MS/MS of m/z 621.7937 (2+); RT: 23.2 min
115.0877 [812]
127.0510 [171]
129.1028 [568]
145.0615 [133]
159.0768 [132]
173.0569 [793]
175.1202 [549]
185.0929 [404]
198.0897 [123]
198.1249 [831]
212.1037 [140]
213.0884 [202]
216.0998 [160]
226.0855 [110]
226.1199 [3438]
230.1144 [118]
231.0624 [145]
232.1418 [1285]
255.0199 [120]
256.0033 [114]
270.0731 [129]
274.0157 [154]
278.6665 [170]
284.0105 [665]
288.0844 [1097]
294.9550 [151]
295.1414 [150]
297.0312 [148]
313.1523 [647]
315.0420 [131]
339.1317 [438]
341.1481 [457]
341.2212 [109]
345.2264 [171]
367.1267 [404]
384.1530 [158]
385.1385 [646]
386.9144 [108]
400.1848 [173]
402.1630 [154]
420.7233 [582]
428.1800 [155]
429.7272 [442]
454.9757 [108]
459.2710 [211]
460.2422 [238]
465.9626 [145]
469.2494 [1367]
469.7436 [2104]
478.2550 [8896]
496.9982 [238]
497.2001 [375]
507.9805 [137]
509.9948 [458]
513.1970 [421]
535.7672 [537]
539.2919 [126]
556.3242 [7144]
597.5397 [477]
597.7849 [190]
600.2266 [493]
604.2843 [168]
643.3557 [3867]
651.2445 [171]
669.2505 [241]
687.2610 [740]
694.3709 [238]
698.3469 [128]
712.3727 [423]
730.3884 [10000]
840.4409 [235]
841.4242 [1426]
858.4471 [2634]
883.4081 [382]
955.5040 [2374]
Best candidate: GDDPQSSPNLGR
Match confidence: high, 99%
Not ruled out: -
Elemental formula: C49H79N17O21
Calculated monoisotopic mass: 1241.5636 Da
Cleavages seen: 10 of 11
From protein: Aldehyde dehydrogenase family 3 member B1 (ALDH3B1, P43353)
Measured neutral mass: 1241.573 Da
Identified fragments: 730.3884 -> y7; 478.2550 -> y9^2+; 556.3242 -> y5; 643.3557 -> y6; 226.1199 -> int PQ; 858.4471 -> y8; 955.5040 -> y9; 469.7436 -> y9-17^2+; 841.4242 -> y8-17; 469.2494 -> y9-18^2+; 232.1418 -> y2; 288.0844 -> b3; 198.1249 -> int PQ-28; 173.0569 -> b2; 687.2610 -> b7; 313.1523 -> int PQS; 385.1385 -> b4; 420.7233 -> y8-18^2+; 175.1202 -> y1; 535.7672 -> y10^2+; 600.2266 -> b6; 341.1481 -> int DPQ; 429.7272 -> y8^2+; 712.3727 -> y7-18; 513.1970 -> b5; 185.0929 -> int SP; 367.1267 -> b4-18; 669.2505 -> b7-18; 840.4409 -> y8-18; 459.2710 -> y4; 213.0884 -> int DP; 400.1848 -> int PQSS; 345.2264 -> y3; 216.0998 -> int QS; 428.1800 -> int DPQS; 295.1414 -> int PQS-18; 231.0624 -> int DD; 212.1037 -> int PN; 145.0615 -> a2; 270.0731 -> b3-18; 539.2919 -> y5-17; 198.0897 -> int QS-18

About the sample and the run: The sample analysed here came from Homo sapiens. Method used for fragmentation: HCD.